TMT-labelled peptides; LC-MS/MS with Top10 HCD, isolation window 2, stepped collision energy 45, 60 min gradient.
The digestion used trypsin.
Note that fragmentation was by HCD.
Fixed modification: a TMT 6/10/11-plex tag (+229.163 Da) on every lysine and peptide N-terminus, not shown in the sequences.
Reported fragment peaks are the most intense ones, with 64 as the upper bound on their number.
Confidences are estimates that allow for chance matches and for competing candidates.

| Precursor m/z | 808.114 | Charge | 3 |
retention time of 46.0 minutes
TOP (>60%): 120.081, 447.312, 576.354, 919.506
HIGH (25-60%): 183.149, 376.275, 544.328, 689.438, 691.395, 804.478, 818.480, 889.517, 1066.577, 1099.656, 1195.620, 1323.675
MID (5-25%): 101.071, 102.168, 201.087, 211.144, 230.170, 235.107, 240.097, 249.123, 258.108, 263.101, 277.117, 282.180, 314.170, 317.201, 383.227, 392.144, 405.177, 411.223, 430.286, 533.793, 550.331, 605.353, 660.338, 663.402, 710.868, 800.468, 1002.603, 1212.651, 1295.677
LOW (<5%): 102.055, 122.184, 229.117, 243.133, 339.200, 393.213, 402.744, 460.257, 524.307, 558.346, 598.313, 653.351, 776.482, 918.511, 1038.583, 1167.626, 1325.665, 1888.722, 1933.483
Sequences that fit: {"SLNFLDFEQPIAELEAK": 0.90}
Modifications: only the fixed ones | Elemental formula: C106[13C]8H178N22[15N]2O33 | Bond coverage: 16 of 16 | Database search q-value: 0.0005 | Order not shown by the fragments: none
Peak identities: imm(Q) 101.071, imm(E) 102.055, imm(F) 120.081, internal-PI-CO 183.149, internal-AE 201.087, internal-PI 211.144, internal-LD 229.117, tag ion 230.170, internal-DF-CO 235.107, internal-EQ-H2O 240.097, internal-EL 243.133, internal-FE-CO 249.123, internal-EQ 258.108, internal-DF 263.101, internal-FE 277.117, internal-PIA 282.180, internal-IAE 314.170, b1 317.201, internal-QPI 339.200, y1 376.275, internal-DFE 392.144, internal-FEQ 405.177, internal-PIAE 411.223, b2 430.286, y2 447.312, internal-PIAEL 524.307, b3 544.328, y8 2+ 550.331, y3-H2O 558.346, y3 576.354, y9-H2O 2+ 605.353, internal-PIAELE 653.351, a4 663.402, y4 689.438, b4 691.395, a5 776.482, y5-H2O 800.468, b5 804.478, y5 818.480, y6 889.517, b6 919.506, y7 1002.603, a7 1038.583, b7 1066.577, y8 1099.656, a8 1167.626, b8 1195.620, a9 1295.677, b9 1323.675